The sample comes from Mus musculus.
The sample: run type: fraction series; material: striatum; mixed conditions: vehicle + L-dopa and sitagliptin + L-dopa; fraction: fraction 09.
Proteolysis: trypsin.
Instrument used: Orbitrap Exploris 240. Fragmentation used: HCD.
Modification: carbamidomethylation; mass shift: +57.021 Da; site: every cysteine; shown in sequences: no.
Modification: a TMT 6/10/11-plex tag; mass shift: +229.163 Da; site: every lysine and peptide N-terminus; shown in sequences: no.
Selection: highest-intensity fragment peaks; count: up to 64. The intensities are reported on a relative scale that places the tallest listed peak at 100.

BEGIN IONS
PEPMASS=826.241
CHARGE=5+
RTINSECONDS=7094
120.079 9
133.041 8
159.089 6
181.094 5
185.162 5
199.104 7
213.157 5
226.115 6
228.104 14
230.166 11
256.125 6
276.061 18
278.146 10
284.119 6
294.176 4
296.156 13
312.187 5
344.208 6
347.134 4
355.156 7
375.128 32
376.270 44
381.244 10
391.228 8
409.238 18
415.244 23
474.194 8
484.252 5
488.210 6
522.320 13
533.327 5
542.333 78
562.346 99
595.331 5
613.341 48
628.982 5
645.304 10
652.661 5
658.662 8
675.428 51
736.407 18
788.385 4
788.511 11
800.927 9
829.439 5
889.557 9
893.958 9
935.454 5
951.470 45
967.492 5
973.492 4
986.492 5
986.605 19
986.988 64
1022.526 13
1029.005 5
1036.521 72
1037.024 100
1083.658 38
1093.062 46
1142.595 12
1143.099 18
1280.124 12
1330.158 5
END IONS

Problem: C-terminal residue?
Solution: The residue is lysine (K).

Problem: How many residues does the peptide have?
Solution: It has 31 residues.

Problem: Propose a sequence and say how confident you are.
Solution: {"NAPTPQEFKEGEDAVIVCDVVSSLPPTIIWK": "99%"}

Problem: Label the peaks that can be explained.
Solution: immonium F 120.079, immonium C(cam) 133.041, immonium W 159.089, PT-H2O internal 181.094, VI-CO internal 185.162, PT internal 199.104, VI internal 213.157, PQ internal 226.115, intact tag 230.166, CD internal 276.061, PTP-H2O internal 278.146, PTI-H2O internal 294.176, PTP internal 296.156, PTI internal 312.187, b(1)+ 344.208, PQE internal 355.156, VCD internal 375.128, y(1)+ 376.270, LPPT internal 409.238, b(2)+ 415.244, VCDV internal 474.194, IVCD internal 488.210, PPTII internal 522.320, y(7)-H2O++ 533.327, y(7)++ 542.333, y(2)+ 562.346, b(4)-H2O+ 595.331, b(4)+ 613.341, y(3)+ 675.428, b(9)++ 736.407, y(4)+ 788.511, b(10)++ 800.927, b(11)++ 829.439, y(5)+ 889.557, b(12)++ 893.958, b(13)++ 951.470, b(7)+ 967.492, y(6)+ 986.605, b(14)++ 986.988, b(15)++ 1036.521, b(15)++ M+1 1037.024, y(7)+ 1083.658, b(16)++ 1093.062, b(17)++ 1142.595, b(17)++ M+1 1143.099, b(19)++ 1280.124

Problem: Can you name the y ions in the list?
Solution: y1, y2, y3, y4, y5, y6 and y7.

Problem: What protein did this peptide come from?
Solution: Neural cell adhesion molecule 1 (Ncam1, P13595), residues 122 to 152.

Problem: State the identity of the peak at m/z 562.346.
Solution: The peak at m/z 562.346 is the ion y(2)+, which here means the last 2 residues (WK), charge 1+.

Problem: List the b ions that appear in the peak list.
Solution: b1, b2, b4, b7, b9, b10, b11, b12, b13, b14, b15, b16, b17 and b19.